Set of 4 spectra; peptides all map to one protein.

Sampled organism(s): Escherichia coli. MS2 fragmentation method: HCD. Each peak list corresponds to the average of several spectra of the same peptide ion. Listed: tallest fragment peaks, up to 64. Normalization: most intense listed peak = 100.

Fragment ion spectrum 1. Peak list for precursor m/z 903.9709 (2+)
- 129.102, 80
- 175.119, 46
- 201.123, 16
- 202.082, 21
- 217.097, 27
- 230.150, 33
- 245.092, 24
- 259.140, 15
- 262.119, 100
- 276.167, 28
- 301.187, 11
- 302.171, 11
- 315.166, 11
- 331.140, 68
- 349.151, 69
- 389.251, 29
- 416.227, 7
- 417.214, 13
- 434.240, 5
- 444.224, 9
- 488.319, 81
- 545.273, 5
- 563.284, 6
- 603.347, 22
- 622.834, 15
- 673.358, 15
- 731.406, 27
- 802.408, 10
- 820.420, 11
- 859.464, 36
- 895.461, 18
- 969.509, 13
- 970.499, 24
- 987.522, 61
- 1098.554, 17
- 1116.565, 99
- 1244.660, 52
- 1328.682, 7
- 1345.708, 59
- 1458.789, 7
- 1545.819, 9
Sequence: FNSLTKEQQQDVITR
How sure: 99%
Interpreted peaks: {"175.119": "y1+", "201.123": "SL internal", "202.082": "NS internal", "230.150": "TK internal", "245.092": "b2-NH3+", "259.140": "y2-NH3+", "262.119": "b2+", "276.167": "y2+", "302.171": "SLT internal", "315.166": "NSL internal", "331.140": "b3-H2O+", "349.151": "b3+", "389.251": "y3+", "444.224": "b4-H2O+", "488.319": "y4+", "545.273": "b5-H2O+", "563.284": "b5+", "603.347": "y5+", "622.834": "y10++", "673.358": "y11++", "731.406": "y6+", "802.408": "b7-H2O+", "820.420": "b7+", "859.464": "y7+", "895.461": "parent-NH3++", "969.509": "y8-H2O+", "970.499": "y8-NH3+", "987.522": "y8+", "1098.554": "y9-H2O+", "1116.565": "y9+", "1244.660": "y10+", "1328.682": "y11-NH3+", "1345.708": "y11+", "1458.789": "y12+", "1545.819": "y13+"}

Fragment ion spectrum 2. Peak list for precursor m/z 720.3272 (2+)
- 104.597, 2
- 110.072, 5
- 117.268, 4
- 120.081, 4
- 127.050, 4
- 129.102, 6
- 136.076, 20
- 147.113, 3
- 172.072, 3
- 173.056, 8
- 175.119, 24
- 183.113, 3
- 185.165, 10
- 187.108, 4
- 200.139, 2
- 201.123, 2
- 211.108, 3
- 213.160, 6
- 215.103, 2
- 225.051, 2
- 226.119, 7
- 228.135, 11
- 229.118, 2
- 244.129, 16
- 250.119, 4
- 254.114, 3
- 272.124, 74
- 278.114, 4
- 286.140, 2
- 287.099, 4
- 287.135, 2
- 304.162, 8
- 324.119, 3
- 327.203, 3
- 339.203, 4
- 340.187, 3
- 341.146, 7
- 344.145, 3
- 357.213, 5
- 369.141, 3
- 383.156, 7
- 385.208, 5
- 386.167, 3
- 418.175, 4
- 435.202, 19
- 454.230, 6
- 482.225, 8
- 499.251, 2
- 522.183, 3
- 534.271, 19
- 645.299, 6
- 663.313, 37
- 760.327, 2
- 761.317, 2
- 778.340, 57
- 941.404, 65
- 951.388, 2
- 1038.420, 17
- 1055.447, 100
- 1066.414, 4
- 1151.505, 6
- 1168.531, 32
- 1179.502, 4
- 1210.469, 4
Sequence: GDVLNYDEVMER
How sure: 99%
Interpreted peaks: {"136.076": "Imm-Y", "173.056": "b2+", "175.119": "y1+", "185.165": "VL-CO internal", "187.108": "DV-CO internal", "200.139": "LN-CO internal", "201.123": "EV-CO internal", "211.108": "EV-H2O internal", "213.160": "VL internal", "215.103": "DV internal", "228.135": "LN internal", "229.118": "EV internal", "244.129": "a3+", "250.119": "NY-CO internal", "254.114": "b3-H2O+", "272.124": "b3+", "278.114": "NY internal", "287.135": "y2-NH3+", "304.162": "y2+", "327.203": "VLN internal", "344.145": "DEV internal", "357.213": "a4+", "385.208": "b4+", "418.175": "y3-NH3+", "435.202": "y3+", "482.225": "b5-NH3+", "499.251": "b5+", "522.183": "NYDE internal", "534.271": "y4+", "663.313": "y5+", "761.317": "y6-NH3+", "778.340": "y6+", "941.404": "y7+", "1038.420": "y8-NH3+", "1055.447": "y8+", "1151.505": "y9-NH3+", "1168.531": "y9+"}

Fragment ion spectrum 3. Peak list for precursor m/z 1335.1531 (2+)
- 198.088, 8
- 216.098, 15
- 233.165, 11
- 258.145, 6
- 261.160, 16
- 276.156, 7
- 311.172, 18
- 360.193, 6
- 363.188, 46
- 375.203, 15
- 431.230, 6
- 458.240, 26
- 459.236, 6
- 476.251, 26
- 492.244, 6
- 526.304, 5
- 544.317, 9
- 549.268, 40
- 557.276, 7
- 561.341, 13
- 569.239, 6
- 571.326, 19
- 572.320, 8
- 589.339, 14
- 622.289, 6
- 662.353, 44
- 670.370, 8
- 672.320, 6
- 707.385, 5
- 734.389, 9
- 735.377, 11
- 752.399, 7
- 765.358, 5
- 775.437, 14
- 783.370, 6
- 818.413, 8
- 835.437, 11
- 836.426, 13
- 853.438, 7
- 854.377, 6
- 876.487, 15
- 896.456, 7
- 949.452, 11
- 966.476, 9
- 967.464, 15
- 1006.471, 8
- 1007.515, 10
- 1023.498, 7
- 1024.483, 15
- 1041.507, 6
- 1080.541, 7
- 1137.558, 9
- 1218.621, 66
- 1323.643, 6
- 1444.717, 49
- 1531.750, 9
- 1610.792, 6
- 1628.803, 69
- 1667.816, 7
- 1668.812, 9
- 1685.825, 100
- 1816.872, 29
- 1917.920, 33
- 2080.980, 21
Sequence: FLNTLYTMGPSPEPNMTILWSEK
How sure: 99%
Interpreted peaks: {"198.088": "NT-H2O internal", "216.098": "NT internal", "233.165": "a2+", "258.145": "y2-H2O+", "261.160": "b2+", "276.156": "y2+", "363.188": "y3+", "375.203": "b3+", "458.240": "b4-H2O+", "459.236": "b4-H2O+ iso1", "476.251": "b4+", "492.244": "NTLY internal", "549.268": "y4+", "557.276": "PNMTI internal", "561.341": "a5+", "569.239": "PEPNM internal", "571.326": "b5-H2O+", "572.320": "b5-H2O+ iso1", "589.339": "b5+", "622.289": "PSPEPN internal", "662.353": "y5+", "670.370": "PNMTIL internal", "734.389": "b6-H2O+", "735.377": "b6-NH3+", "752.399": "b6+", "775.437": "y6+", "835.437": "b7-H2O+", "836.426": "b7-NH3+", "876.487": "y7+", "966.476": "b8-H2O+", "967.464": "b8-NH3+", "1023.498": "b9-H2O+", "1024.483": "b9-NH3+", "1041.507": "b9+", "1218.621": "y10+", "1444.717": "y12+", "1531.750": "y13+", "1610.792": "y14-H2O+", "1628.803": "y14+", "1667.816": "y15-H2O+", "1668.812": "y15-NH3+", "1685.825": "y15+", "1816.872": "y16+", "1917.920": "y17+", "2080.980": "y18+"}

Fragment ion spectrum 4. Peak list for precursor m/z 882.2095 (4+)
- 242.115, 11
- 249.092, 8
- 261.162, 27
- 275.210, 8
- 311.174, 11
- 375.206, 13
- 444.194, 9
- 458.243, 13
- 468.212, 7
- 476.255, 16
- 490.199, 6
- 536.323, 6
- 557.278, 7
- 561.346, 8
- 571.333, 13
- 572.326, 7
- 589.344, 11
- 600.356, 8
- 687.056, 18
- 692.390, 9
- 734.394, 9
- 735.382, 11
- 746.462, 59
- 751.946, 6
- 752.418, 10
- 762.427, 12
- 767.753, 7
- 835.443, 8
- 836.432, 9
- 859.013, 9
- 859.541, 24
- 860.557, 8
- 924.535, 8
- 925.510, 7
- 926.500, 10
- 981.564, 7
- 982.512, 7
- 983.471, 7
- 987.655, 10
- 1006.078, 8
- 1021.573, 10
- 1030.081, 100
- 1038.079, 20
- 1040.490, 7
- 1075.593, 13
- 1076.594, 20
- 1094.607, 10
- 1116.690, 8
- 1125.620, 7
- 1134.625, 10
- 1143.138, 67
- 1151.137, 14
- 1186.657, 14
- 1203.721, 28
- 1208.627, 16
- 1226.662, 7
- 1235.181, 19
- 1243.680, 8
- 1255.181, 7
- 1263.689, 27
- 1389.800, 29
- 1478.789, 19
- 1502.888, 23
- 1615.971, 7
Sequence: FLNTLYTM(ox)GPSPEPNMTILWSEKLPLNFKK
How sure: 99%
Interpreted peaks: {"242.115": "GPS internal", "249.092": "TM(ox) internal", "261.162": "b2+", "275.210": "y2+", "375.206": "b3+", "444.194": "PNMT internal", "458.243": "b4-H2O+", "476.255": "b4+", "536.323": "y4+", "557.278": "PNMTI internal", "561.346": "a5+", "571.333": "b5-H2O+", "589.344": "b5+", "600.356": "PLNFK internal", "687.056": "y17+++", "734.394": "b6-H2O+", "735.382": "b6-NH3+", "746.462": "y6+", "751.946": "y12++", "762.427": "y19+++", "835.443": "b7-H2O+", "836.432": "b7-NH3+", "859.013": "y14++", "859.541": "y7+", "860.557": "y7+ iso1", "924.535": "y15++", "981.564": "y16++", "983.471": "b8-NH3+", "987.655": "y8+", "1021.573": "y17-NH3++", "1030.081": "y17++", "1040.490": "b9-NH3+", "1094.607": "y18++", "1116.690": "y9+", "1134.625": "y19-NH3++", "1143.138": "y19++", "1186.657": "y20++", "1203.721": "y10+", "1226.662": "y21-NH3++", "1235.181": "y21++", "1255.181": "y22-NH3++", "1263.689": "y22++", "1389.800": "y11+", "1502.888": "y12+", "1615.971": "y13+"}

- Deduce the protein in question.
  Formate acetyltransferase 1 (pflB, P09373).

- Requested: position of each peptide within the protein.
  FLNTLYTMGPSPEPNMTILWSEK (357-379), FLNTLYTMGPSPEPNMTILWSEKLPLNFKK (357-386), GDVLNYDEVMER (468-479), FNSLTKEQQQDVITR (740-754).

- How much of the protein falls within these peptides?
  8% of the protein: 57 of 760 residues.